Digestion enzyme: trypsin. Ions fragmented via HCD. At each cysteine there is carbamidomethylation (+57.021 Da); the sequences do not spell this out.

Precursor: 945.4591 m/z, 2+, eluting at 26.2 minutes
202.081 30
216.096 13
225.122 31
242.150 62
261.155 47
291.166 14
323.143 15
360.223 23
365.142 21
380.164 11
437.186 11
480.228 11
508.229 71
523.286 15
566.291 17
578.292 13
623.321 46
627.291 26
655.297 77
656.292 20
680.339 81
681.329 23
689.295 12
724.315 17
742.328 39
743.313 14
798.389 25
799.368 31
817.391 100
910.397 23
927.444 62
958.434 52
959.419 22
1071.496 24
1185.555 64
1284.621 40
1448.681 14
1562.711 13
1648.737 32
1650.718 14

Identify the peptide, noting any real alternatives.
LQSNYVNLCSSTYVNK (confidence 99%)

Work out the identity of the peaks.
y2 = 261.16, y3 = 360.22, y4 = 523.29, y7 = 798.39, y8 = 958.43, y9 = 1071.50, y10 = 1185.56, y11 = 1284.62, y14 = 1648.74, b2 = 242.15, b2-NH3 = 225.12, internal SNY = 365.14